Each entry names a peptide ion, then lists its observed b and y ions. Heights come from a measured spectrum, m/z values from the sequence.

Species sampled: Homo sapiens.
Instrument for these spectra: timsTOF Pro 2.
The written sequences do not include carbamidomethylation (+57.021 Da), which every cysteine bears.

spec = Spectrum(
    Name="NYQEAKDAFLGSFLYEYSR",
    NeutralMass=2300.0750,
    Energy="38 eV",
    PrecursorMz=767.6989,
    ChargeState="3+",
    ions=[(278.1135, 100, "b2"), (406.1721, 22, "b3"), (425.2143, 76, "y3"), (489.2400, 89, "y7^2"), (534.2433, 75, "b9^2"), (535.2147, 51, "b4"), (554.2569, 61, "y4"), (619.2960, 51, "b11^2"), (662.8120, 87, "b12^2"), (717.3203, 59, "y5"), (784.3750, 65, "y13^2"), (830.4043, 41, "y6"), (848.4225, 37, "y14^2"), (849.3737, 34, "b7"), (920.4108, 5, "b8"), (977.4727, 33, "y7"), (1064.5048, 43, "y8"), (1067.4792, 28, "b9"), (1121.5262, 48, "y9"), (1237.5848, 32, "b11")]
)

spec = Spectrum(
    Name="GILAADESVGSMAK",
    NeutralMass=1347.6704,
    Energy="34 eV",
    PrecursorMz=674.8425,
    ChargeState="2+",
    ions=[(218.1499, 55, "y2"), (284.1969, 100, "b3"), (349.1904, 34, "y3"), (355.2340, 63, "b4"), (426.2711, 43, "b5"), (436.2224, 43, "y4"), (493.2439, 27, "y5"), (541.2980, 20, "b6"), (592.3123, 40, "y6"), (670.3406, 46, "b7"), (679.3444, 16, "y7"), (757.3727, 22, "b8"), (808.3869, 69, "y8"), (856.4411, 27, "b9"), (923.4139, 93, "y9"), (994.4510, 65, "y10"), (1000.4946, 41, "b11"), (1065.4882, 77, "y11"), (1178.5721, 26, "y12")]
)

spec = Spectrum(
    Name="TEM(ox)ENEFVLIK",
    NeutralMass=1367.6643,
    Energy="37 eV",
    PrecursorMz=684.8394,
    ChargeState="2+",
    ions=[(231.0975, 62, "b2"), (260.1969, 89, "y2"), (373.2809, 73, "y3"), (378.1329, 50, "b3"), (472.3493, 73, "y4"), (507.1755, 43, "b4"), (619.4178, 65, "y5"), (621.2184, 42, "b5"), (748.4603, 75, "y6"), (750.2610, 50, "b6"), (862.5033, 76, "y7"), (897.3295, 100, "b7"), (991.5459, 89, "y8"), (996.3979, 42, "b8"), (1109.4819, 63, "b9"), (1138.5813, 49, "y9"), (1222.5660, 26, "b10")]
)

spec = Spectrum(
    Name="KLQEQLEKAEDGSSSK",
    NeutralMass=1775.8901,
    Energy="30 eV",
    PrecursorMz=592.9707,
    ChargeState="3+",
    ions=[(465.2303, 43, "y5"), (575.7830, 86, "y11^2"), (580.2573, 56, "y6"), (639.8123, 68, "y12^2"), (656.8408, 74, "b11^2"), (709.2999, 53, "y7"), (768.3629, 100, "y14^2"), (780.3370, 48, "y8"), (824.9048, 59, "y15^2"), (869.4727, 38, "b7"), (1037.4746, 11, "y10")]
)

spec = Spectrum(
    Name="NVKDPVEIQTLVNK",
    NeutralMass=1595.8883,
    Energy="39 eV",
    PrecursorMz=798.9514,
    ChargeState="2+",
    ions=[(360.2242, 100, "y3"), (457.2405, 9, "b4"), (473.3082, 41, "y4"), (944.5411, 75, "y8"), (1043.6095, 78, "y9"), (1140.6624, 67, "y10"), (1237.6787, 58, "b11"), (1255.6892, 57, "y11")]
)

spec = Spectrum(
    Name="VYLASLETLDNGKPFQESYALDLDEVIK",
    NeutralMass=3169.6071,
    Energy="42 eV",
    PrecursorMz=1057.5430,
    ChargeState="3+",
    ions=[(263.1390, 41, "b2"), (359.2653, 40, "y3"), (376.2231, 49, "b3"), (447.2602, 43, "b4"), (488.3079, 29, "y4"), (534.2922, 46, "b5"), (603.3348, 44, "y5"), (647.3763, 63, "b6"), (716.4189, 54, "y6"), (776.4189, 26, "b7"), (824.9327, 67, "b15^2"), (831.4458, 70, "y7"), (877.4666, 23, "b8"), (883.9460, 69, "y15^2"), (944.5299, 47, "y8"), (953.4833, 50, "b17^2"), (990.5506, 28, "b9"), (996.9993, 48, "b18^2"), (1015.5670, 48, "y9"), (1033.5256, 25, "y18^2"), (1091.0392, 26, "y19^2"), (1105.5775, 28, "b10"), (1114.0496, 41, "b20^2"), (1147.5812, 34, "y20^2"), (1170.5916, 47, "b21^2"), (1178.6304, 34, "y10"), (1198.1050, 38, "y21^2"), (1219.6205, 44, "b11"), (1228.1050, 48, "b22^2"), (1262.6263, 48, "y22^2"), (1265.6624, 57, "y11"), (1276.6420, 32, "b12"), (1284.6471, 11, "b23^2"), (1319.1683, 22, "y23^2"), (1362.6843, 100, "y24^2"), (1394.7050, 38, "y12"), (1398.2029, 34, "y25^2"), (1404.7369, 19, "b13"), (1406.6818, 37, "b25^2"), (1454.7450, 18, "y26^2")]
)

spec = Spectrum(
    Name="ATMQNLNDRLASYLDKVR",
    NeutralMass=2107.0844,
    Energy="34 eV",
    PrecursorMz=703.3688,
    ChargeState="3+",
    ions=[(402.2823, 64, "y3"), (532.8086, 70, "y9^2"), (630.3933, 72, "y5"), (668.3726, 64, "y11^2"), (725.3940, 92, "y12^2"), (781.9361, 72, "y13^2"), (793.4567, 38, "y6"), (838.9576, 83, "y14^2"), (880.4887, 62, "y7"), (902.9869, 88, "y15^2"), (917.9595, 74, "b16^2"), (951.5258, 100, "y8"), (968.5071, 68, "y16^2")]
)

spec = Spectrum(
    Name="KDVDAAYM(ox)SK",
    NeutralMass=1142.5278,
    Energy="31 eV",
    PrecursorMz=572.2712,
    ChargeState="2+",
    ions=[(244.1292, 44, "b2"), (343.1976, 60, "b3"), (381.1802, 60, "y3"), (458.2245, 50, "b4"), (529.2617, 39, "b5"), (544.2436, 83, "y4"), (600.2988, 46, "b6"), (615.2807, 76, "y5"), (686.3178, 63, "y6"), (763.3621, 32, "b7"), (801.3447, 98, "y7"), (900.4131, 38, "y8"), (910.3975, 24, "b8"), (997.4295, 63, "b9"), (1015.4401, 100, "y9")]
)

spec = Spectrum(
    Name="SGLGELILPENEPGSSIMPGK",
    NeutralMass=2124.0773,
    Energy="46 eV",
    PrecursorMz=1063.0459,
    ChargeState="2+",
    ions=[(258.1448, 23, "b3"), (301.1870, 87, "y3"), (432.2275, 78, "y4"), (444.2089, 81, "b5"), (557.2930, 24, "b6"), (632.3436, 53, "y6"), (670.3770, 100, "b7"), (776.3971, 37, "y8"), (783.4611, 74, "b8"), (873.4499, 32, "y9"), (880.5139, 10, "b9"), (1002.4924, 23, "y10"), (1009.5565, 34, "b10"), (1116.5354, 4, "y11"), (1123.5994, 14, "b11"), (1245.5780, 37, "y12"), (1252.6420, 40, "b12"), (1342.6307, 43, "y13"), (1406.7162, 43, "b14"), (1455.7148, 28, "y14"), (1568.7988, 29, "y15"), (1580.7803, 11, "b16"), (1681.8829, 23, "y16"), (1693.8643, 25, "b17")]
)

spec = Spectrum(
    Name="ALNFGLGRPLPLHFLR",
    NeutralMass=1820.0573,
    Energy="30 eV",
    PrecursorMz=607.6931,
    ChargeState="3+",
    ions=[(299.1714, 64, "b3"), (435.2714, 73, "y3"), (572.3303, 79, "y4"), (603.3669, 85, "y10^2"), (685.4144, 38, "y5"), (688.4197, 91, "y12^2"), (761.9539, 86, "y13^2"), (767.4380, 56, "b14^2"), (782.4672, 51, "y6"), (818.9753, 100, "y14^2"), (875.5174, 90, "y15^2")]
)